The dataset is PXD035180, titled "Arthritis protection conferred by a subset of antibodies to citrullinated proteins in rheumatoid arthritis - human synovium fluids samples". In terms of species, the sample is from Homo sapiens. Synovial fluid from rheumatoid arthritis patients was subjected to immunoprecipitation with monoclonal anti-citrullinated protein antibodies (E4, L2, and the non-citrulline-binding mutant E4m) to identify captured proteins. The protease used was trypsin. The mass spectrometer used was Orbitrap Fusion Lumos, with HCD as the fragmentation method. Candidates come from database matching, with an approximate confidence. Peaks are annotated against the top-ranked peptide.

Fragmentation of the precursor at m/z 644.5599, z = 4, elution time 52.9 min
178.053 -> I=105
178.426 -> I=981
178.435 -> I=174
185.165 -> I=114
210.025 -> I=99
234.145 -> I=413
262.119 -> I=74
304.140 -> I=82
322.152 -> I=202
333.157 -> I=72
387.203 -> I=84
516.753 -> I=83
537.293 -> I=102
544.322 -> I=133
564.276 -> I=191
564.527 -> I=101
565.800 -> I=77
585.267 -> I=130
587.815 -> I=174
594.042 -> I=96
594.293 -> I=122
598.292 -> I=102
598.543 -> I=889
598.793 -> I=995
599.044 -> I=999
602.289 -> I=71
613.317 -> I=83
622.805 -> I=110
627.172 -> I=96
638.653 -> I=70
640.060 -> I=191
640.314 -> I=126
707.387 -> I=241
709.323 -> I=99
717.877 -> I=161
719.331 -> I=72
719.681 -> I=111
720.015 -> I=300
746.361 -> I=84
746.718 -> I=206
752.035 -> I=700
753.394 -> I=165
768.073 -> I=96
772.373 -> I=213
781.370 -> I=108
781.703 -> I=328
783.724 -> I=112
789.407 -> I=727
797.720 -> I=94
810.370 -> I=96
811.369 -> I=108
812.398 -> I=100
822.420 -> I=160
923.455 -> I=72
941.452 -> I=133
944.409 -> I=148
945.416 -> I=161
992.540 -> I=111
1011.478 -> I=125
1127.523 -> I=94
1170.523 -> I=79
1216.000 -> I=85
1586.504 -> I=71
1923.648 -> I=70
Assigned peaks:
ion	m/z
y2	234.145
y6	709.323
y7	810.370
y8	923.455
y13++	772.373
y18+++	719.681
y19+++	752.035
y19++++	564.276
y20+++	797.720
y20++++	598.543
y21++++	622.805
b3	322.152
b7++	387.203
b9++	516.753
b12++	719.331
b20+++	781.370
b3-H2O	304.140
parent-H2O++++	640.060
y19++++ isotope	564.527
y20++++ isotope	598.793
y20++++ 2nd isotope	599.044
parent-H2O++++ isotope	640.314
Call: SPHPPEKC[+57.0215]VEEFKSLTSC[+57.0215]LDSK [0.90]
Elemental formula: C110H175N29O38S2; Theoretical neutral mass: 2574.2094 Da; Mass error: +0.4 ppm; Explained intensity: 47%; Bond coverage: 11 of 21; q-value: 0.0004; Organism: Homo sapiens; Observed mass: 2574.210 Da